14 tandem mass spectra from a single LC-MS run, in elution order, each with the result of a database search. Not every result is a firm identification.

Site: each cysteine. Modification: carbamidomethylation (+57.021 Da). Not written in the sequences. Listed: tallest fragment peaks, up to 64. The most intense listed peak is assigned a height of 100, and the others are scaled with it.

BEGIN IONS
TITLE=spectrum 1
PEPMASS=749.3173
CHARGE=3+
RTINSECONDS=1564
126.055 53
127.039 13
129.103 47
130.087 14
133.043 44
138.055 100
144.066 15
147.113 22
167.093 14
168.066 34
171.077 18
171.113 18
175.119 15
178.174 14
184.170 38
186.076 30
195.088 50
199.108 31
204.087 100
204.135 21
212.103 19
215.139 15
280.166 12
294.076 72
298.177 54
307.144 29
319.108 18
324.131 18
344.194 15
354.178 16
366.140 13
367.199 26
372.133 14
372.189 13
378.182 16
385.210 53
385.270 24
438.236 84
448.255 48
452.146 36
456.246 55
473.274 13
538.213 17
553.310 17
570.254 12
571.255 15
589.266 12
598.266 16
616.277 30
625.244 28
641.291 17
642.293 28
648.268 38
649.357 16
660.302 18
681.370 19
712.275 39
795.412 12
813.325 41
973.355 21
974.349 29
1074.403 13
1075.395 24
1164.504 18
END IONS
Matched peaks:
* 129.103 = y1-H2O
* 130.087 = y1-NH3
* 133.043 = imm C(cam)
* 147.113 = y1
* 167.093 = y3++
* 195.088 = b2
* 204.087 = b4-H2O++
* 204.135 = y2
* 324.131 = b3
* 354.178 = y6++
Top hit: GHETSGNTDHSTEN(+0.98)ACLTEGK
Estimated probability: 0.30
Next best: GHETSGN(+0.98)TDHSTENACLTEGK (0.20); anything else (0.50)
Too few site-determining ions to place the modification firmly.

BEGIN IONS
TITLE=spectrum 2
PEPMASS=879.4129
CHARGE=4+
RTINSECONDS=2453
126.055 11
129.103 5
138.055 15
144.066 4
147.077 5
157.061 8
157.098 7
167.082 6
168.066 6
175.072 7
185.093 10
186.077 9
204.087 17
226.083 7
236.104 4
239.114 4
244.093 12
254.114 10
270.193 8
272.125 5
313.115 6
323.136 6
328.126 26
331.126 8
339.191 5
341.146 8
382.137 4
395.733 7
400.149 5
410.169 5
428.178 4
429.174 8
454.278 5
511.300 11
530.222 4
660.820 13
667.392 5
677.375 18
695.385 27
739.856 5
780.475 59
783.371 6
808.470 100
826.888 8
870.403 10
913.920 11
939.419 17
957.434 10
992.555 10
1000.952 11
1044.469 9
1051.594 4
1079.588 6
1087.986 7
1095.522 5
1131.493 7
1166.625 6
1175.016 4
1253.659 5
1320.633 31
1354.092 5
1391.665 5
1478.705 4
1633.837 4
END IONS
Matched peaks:
* 992.555 = y10
* 1044.469 = b9-NH3
* 1079.588 = y11
* 1131.493 = b19++
* 1175.016 = b20++
Top hit: FSPIQ(+0.98)ESRDLEPDYSTYMTSSSTSSLGGITTR
Estimated probability: 0.30
Next best: anything else (0.70)

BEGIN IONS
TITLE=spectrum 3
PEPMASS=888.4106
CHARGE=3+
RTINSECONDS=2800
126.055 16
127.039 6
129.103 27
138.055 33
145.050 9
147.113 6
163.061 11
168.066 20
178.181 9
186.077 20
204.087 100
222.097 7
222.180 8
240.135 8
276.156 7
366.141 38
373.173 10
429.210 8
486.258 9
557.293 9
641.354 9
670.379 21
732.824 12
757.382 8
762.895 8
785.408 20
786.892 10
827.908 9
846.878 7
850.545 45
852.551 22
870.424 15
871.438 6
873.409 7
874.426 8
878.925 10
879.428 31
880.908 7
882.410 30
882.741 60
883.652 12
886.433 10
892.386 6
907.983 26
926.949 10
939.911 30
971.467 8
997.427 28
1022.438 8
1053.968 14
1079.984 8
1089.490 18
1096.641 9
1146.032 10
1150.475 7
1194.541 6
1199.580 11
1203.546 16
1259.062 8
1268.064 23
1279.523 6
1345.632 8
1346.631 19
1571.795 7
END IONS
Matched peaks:
* 129.103 = y1-H2O
* 147.113 = y1
* 240.135 = b2-H2O
* 276.156 = y2
* 373.173 = b3
* 486.258 = b4
* 557.293 = b5
* 670.379 = b6
* 732.824 = y12++
* 757.382 = b14++
* 785.408 = b7
* 846.878 = y14++
* 882.410 = precursor-H2O+++
* 882.741 = precursor-NH3+++
* 892.386 = y7
* 939.911 = y16++
* 971.467 = b9
* 997.427 = y17++
* 1053.968 = y18++
* 1079.984 = b19++
* 1089.490 = y19++
* 1146.032 = y20++
* 1150.475 = y9
* 1194.541 = b21++
* 1199.580 = b11
* 1203.546 = y21++
* 1259.062 = b22++
* 1268.064 = y22++
* 1279.523 = y10
Top hit: KEDIAIN(+0.98)GEVEGKEEEEQ(+0.98)ETQEK
Estimated probability: 0.85
Next best: KEDIAIN(+0.98)GEVEGKEEEEQETQ(+0.98)EK (0.15)
Too few site-determining ions to place the modification firmly.

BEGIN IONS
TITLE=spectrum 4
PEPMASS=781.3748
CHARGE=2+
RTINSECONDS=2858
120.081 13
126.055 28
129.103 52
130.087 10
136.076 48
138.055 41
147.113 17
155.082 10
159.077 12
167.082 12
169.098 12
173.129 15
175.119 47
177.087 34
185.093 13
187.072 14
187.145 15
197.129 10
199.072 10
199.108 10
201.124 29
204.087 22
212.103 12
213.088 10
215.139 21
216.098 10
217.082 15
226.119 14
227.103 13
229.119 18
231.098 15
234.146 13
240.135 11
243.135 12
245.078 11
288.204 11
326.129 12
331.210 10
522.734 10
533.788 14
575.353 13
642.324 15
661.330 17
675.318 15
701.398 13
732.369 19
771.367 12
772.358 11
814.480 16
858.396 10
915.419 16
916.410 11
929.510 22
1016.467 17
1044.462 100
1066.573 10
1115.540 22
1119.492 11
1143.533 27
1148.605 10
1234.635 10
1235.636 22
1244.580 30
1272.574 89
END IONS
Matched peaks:
* 159.077 = y2-H2O
* 177.087 = y2
* 522.734 = b9++
* 642.324 = b5
* 771.367 = b6
* 772.358 = precursor-H2O++
* 858.396 = b7
* 915.419 = b8
* 1016.467 = a9
* 1044.462 = b9
* 1115.540 = a10
* 1143.533 = b10
* 1244.580 = a11
* 1272.574 = b11
Top hit: IREQDESGQ(+0.98)VEISA
Estimated probability: 0.98

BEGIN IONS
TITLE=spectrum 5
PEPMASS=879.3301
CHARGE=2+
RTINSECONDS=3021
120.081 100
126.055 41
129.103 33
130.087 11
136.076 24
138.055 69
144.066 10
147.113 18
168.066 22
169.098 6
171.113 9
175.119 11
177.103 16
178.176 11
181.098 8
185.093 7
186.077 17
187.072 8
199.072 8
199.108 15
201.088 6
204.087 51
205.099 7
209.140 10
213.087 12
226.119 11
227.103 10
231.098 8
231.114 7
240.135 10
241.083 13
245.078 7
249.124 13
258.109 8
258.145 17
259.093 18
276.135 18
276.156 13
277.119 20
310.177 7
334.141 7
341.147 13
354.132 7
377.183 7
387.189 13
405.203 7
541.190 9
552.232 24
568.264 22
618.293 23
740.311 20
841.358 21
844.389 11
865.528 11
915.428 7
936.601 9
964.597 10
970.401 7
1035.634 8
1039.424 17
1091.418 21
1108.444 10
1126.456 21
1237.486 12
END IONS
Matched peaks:
* 120.081 = imm F
* 129.103 = y1-H2O
* 130.087 = y1-NH3
* 136.076 = imm Y
* 147.113 = y1
* 258.145 = y2-H2O
* 276.135 = b3
* 276.156 = y2
* 334.141 = int GFE
* 387.189 = y3-H2O
* 405.203 = y3
* 568.264 = y4
* 740.311 = y6
* 841.358 = y7
* 970.401 = y8
* 1039.424 = y9-H3PO4
* 1126.456 = y10-H3PO4
Top hit: AGFEESS(+79.97)ETGDYEEK
Estimated probability: 0.75
Next best: AGFEES(+79.97)SETGDYEEK (0.25)
Too few site-determining ions to place the modification firmly.

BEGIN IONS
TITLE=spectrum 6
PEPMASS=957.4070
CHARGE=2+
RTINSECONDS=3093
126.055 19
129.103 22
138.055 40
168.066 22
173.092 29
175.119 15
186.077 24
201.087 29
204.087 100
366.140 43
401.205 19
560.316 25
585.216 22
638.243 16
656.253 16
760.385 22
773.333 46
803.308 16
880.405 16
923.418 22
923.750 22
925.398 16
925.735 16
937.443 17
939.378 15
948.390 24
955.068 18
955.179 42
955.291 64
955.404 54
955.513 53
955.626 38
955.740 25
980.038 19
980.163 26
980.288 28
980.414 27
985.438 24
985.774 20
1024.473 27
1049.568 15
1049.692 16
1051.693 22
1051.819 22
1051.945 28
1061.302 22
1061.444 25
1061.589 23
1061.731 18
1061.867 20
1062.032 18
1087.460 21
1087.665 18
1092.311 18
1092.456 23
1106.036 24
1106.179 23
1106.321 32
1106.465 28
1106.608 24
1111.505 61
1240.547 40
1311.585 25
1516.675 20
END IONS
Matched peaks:
* 175.119 = y1
* 560.316 = y5
* 585.216 = b5-H2O
* 656.253 = b6-H2O
* 803.308 = b7
* 937.443 = y8
* 1024.473 = y9
* 1111.505 = y10
* 1240.547 = y11
* 1311.585 = y12
Top hit: EQ(+0.98)QDTAESSDDFGSQLR
Estimated probability: 0.65
Next best: EQQ(+0.98)DTAESSDDFGSQLR (0.25)
Too few site-determining ions to place the modification firmly.

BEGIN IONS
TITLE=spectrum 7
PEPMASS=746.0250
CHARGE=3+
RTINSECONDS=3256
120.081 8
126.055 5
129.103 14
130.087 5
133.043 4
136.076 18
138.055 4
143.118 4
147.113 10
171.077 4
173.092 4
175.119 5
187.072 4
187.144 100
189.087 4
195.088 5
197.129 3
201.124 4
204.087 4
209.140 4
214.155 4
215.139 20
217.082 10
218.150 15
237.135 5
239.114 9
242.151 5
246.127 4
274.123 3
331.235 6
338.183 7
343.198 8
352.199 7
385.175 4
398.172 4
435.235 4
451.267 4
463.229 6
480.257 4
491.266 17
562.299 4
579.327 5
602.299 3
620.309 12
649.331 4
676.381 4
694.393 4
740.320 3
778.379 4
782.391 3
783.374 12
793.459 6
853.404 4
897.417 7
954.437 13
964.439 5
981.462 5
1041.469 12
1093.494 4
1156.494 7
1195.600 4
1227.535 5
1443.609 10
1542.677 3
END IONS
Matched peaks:
* 129.103 = y1-H2O
* 130.087 = y1-NH3
* 133.043 = imm C(cam)
* 136.076 = imm Y
* 147.113 = y1
* 187.072 = int AD
* 187.144 = a2
* 189.087 = int SE-CO
* 197.129 = b2-H2O
* 201.124 = y2-NH3
* 209.140 = int HV-CO
* 214.155 = int LQ-CO
* 215.139 = b2
* 217.082 = int SE
* 218.150 = y2
* 237.135 = int HV
* 239.114 = int TH
* 242.151 = int LQ
* 246.127 = int CI-CO
* 274.123 = int CI
* 331.235 = y3
* 338.183 = int THV
* 343.198 = b3
* 352.199 = int ITH
* 451.267 = int ITHV
* 480.257 = int QITH
* 491.266 = y4
* 620.309 = y5
* 676.381 = b6-H2O
* 694.393 = b6
* 783.374 = y6
* 793.459 = b7
* 897.417 = y7
* 954.437 = y8
* 1041.469 = y9
* 1156.494 = y10
* 1195.600 = b11
* 1227.535 = y11
* 1443.609 = y13
* 1542.677 = y14
Top hit: TLQITHVSEADSGNYQ(+0.98)CIAK
Estimated probability: 0.98

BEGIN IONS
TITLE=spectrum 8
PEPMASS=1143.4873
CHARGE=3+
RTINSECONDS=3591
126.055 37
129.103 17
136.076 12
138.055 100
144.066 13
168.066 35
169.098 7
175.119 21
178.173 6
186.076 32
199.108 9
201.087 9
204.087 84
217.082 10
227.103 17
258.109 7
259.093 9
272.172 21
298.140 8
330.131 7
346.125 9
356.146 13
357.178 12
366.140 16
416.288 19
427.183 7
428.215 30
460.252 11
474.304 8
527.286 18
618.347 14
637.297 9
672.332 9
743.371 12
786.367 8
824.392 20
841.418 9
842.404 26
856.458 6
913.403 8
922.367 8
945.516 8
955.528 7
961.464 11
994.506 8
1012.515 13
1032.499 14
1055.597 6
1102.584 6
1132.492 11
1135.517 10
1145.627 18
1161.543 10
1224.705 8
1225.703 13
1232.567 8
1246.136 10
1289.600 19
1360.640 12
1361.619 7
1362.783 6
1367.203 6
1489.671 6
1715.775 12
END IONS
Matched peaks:
* 175.119 = y1
* 199.108 = a2
* 227.103 = b2
* 258.109 = int EAG
* 330.131 = int EEA
* 356.146 = int PEE
* 427.183 = int PEEA
* 637.297 = b6
* 786.367 = y6-NH3
* 961.464 = y8
* 1032.499 = y9
* 1132.492 = b11-H3PO4
* 1161.543 = y10
* 1232.567 = y11
* 1289.600 = y12
* 1360.640 = y13
* 1489.671 = y14
* 1715.775 = y16
Top hit: PESVSHPEEAS(+79.97)PEEQPEEAGAEASAEEEQLR
Estimated probability: 0.75
Next best: PESVS(+79.97)HPEEASPEEQPEEAGAEASAEEEQLR (0.10); PES(+79.97)VSHPEEASPEEQPEEAGAEASAEEEQLR (0.05)
Too few site-determining ions to place the modification firmly.

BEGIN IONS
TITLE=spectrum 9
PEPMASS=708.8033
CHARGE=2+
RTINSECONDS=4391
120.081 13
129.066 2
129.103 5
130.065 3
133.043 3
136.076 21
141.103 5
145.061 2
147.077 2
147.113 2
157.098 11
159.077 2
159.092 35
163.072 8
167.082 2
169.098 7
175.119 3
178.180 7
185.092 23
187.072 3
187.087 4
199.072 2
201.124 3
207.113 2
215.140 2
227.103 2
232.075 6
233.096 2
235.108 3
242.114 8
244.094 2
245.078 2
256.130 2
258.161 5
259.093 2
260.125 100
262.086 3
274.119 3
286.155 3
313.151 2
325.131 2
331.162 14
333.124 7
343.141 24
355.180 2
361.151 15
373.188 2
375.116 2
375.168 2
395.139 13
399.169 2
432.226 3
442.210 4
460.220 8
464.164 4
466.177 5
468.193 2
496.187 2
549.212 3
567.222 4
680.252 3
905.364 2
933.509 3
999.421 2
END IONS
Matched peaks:
* 133.043 = imm C(cam)
* 136.076 = imm Y
* 141.103 = int AP-CO
* 145.061 = y2-H2O
* 147.077 = a2
* 157.098 = int PS-CO
* 159.092 = imm W
* 163.072 = y2
* 167.082 = int PS-H2O
* 169.098 = int AP
* 185.092 = int PS
* 207.113 = int AY-CO
* 232.075 = int CA
* 233.096 = int MT
* 235.108 = int AY
* 242.114 = y3-H2O
* 256.130 = int APS
* 258.161 = int WV-CO
* 260.125 = y3
* 262.086 = int TC
* 274.119 = int SW
* 286.155 = int WV
* 313.151 = y4-H2O
* 331.162 = y4
* 333.124 = int TCA
* 343.141 = b3-H2O
* 355.180 = int SWV-H2O
* 361.151 = b3
* 373.188 = int SWV
* 395.139 = int CAY
* 432.226 = a4
* 442.210 = b4-H2O
* 460.220 = b4
* 464.164 = int MTCA
* 466.177 = int CAYA
* 496.187 = int TCAY
* 905.364 = b8-H2O
Top hit: SSWVMTCAYAPSG
Estimated probability: 0.90

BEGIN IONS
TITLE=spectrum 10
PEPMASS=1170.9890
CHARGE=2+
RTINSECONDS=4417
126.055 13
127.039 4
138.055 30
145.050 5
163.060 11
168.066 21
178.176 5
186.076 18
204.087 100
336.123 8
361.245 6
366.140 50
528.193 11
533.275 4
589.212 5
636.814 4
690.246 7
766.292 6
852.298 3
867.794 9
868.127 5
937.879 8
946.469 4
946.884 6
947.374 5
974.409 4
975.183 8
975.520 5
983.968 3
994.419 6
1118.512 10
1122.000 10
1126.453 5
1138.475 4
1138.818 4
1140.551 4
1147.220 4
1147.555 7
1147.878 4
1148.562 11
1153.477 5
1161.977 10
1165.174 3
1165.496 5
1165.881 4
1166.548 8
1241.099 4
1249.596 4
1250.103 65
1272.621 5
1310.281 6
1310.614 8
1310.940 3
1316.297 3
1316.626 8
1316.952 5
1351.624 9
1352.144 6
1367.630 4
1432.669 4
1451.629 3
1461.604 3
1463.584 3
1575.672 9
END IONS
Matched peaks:
* 336.123 = y3
* 766.292 = y7
* 937.879 = b16-H2O++
* 946.884 = b16++
* 994.419 = b17-H2O++
* 1126.453 = b19++
* 1161.977 = precursor-H2O++
* 1575.672 = b13
Top hit: TETYDDYKDETTIDDSIMDA
Estimated probability: 0.55
Next best: anything else (0.45)

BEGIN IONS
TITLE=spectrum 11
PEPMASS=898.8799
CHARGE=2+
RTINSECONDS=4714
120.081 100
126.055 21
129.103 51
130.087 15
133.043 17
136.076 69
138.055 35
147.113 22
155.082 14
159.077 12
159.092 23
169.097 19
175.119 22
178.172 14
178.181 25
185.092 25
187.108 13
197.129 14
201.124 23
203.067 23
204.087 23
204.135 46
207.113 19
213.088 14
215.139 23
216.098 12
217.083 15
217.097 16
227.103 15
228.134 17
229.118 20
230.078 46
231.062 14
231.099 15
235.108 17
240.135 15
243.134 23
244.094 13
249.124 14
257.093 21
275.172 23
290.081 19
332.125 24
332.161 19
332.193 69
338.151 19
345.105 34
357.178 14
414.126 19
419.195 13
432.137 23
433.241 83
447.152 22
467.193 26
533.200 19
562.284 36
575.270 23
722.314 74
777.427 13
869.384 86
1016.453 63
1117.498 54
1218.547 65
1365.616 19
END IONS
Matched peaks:
* 120.081 = imm F
* 129.103 = y1-H2O
* 130.087 = y1-NH3
* 133.043 = imm C(cam)
* 147.113 = y1
* 159.077 = int TG
* 187.108 = y2-NH3
* 203.067 = int DS
* 204.135 = y2
* 207.113 = int SF-CO
* 213.088 = int ET-H2O
* 217.097 = int SF-H2O
* 230.078 = b3
* 231.062 = int DD
* 231.099 = int ET
* 235.108 = int SF
* 249.124 = int FT
* 275.172 = y3
* 290.081 = int CE
* 332.193 = y4
* 345.105 = b4
* 414.126 = b5-H2O
* 432.137 = b5
* 433.241 = y5
* 562.284 = y6
* 722.314 = y7
* 869.384 = y8
* 1016.453 = y9
* 1117.498 = y10
* 1218.547 = y11
* 1365.616 = y12
Top hit: GGDDSFTTFFCETGAGK
Estimated probability: 0.99

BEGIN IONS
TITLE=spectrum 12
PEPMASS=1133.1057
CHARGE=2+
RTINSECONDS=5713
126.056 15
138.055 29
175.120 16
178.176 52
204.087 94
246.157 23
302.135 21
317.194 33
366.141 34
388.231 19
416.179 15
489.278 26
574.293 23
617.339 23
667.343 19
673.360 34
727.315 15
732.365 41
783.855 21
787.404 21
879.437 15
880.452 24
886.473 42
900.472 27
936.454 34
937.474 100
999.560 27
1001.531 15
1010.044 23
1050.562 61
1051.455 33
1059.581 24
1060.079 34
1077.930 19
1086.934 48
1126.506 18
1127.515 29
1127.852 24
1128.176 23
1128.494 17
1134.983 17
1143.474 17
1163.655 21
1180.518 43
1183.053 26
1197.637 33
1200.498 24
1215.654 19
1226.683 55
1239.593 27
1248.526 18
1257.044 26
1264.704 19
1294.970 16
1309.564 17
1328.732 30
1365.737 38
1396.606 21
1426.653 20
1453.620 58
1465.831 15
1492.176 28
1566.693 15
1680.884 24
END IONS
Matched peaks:
* 302.135 = int DVS
* 667.343 = y6
* 880.452 = y8
* 900.472 = b9
* 937.474 = y9
* 1001.531 = b10
* 1010.044 = b20++
* 1050.562 = y10
* 1059.581 = b21++
* 1060.079 = b21++ isotope
* 1163.655 = y11
* 1197.637 = b12-H2O
* 1215.654 = b12
* 1264.704 = y12
* 1328.732 = b13
* 1365.737 = y13
* 1680.884 = y16
Top hit: VADVSISEVTTLLGNVHSPVVE
Estimated probability: 0.90

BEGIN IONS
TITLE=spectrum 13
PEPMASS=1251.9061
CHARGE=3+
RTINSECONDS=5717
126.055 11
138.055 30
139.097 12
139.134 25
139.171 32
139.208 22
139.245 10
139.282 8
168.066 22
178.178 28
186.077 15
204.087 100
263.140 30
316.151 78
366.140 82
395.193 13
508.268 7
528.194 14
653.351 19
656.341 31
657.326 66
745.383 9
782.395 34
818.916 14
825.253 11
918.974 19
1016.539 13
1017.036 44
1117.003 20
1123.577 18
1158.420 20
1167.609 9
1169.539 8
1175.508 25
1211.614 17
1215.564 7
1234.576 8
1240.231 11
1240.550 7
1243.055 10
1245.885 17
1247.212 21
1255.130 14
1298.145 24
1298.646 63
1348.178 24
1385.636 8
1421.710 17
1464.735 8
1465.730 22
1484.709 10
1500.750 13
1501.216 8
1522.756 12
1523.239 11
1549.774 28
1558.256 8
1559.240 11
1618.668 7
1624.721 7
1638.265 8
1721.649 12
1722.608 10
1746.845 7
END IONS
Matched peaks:
* 316.151 = int SQ(+0.98)V
* 508.268 = y3
* 745.383 = y12++
* 818.916 = y13++
* 825.253 = b8
* 918.974 = y15++
* 1017.036 = y17++
* 1158.420 = b11
* 1211.614 = y21++
* 1245.885 = precursor-H2O+++
* 1255.130 = y22++
* 1298.646 = y23++
* 1348.178 = y24++
* 1421.710 = y25++
* 1522.756 = y27++
* 1549.774 = y28-NH3++
* 1558.256 = y28++
* 1638.265 = y29++
* 1721.649 = b17
Top hit: SCGSSCADSFVSSSSSQPVSIFSTSQ(+0.98)VHDLIFWR
Estimated probability: 0.85
Next best: anything else (0.15)

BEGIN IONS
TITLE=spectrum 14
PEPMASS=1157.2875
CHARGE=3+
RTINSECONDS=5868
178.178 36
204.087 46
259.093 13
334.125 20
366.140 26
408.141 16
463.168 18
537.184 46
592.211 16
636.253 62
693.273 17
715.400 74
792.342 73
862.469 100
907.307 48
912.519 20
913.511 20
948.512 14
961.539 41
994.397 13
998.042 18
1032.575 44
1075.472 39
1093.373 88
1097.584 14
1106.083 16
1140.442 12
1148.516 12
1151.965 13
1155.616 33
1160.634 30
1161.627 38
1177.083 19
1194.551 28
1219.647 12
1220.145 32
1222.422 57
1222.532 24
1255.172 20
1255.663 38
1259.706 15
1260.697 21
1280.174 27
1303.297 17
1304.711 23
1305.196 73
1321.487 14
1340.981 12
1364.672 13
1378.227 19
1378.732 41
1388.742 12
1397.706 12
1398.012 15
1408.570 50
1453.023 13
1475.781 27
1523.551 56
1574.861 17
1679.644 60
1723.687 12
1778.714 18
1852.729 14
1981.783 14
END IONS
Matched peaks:
* 715.400 = y7
* 862.469 = y8
* 912.519 = b8
* 948.512 = b19++
* 961.539 = y9
* 998.042 = b20++
* 1032.575 = y10
* 1106.083 = b22++
* 1155.616 = b23++
* 1160.634 = y11
* 1161.627 = y11 isotope
* 1219.647 = b24++
* 1220.145 = b24++ isotope
* 1255.172 = b25++
* 1255.663 = b25++ isotope
* 1259.706 = y12
* 1304.711 = b26++
* 1378.227 = b27++
* 1378.732 = b27++ isotope
* 1388.742 = y13
* 1475.781 = y14
* 1574.861 = y15
Top hit: IKQDSNLIGPEGGVLSSTVVSQ(+0.98)VQAVFPEGALTK
Estimated probability: 0.90

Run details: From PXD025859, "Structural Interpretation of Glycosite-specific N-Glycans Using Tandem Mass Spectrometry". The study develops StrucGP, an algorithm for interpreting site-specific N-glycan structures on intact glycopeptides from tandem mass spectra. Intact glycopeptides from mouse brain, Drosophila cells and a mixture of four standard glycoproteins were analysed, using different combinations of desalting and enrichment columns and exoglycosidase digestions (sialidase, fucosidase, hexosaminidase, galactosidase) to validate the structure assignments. Experimental condition: organism: Mus musculus; material: brain; treatment: sialidase. Digestion of the proteins employed trypsin. The mass spectrometer used was Orbitrap Fusion Lumos, with HCD as the fragmentation method.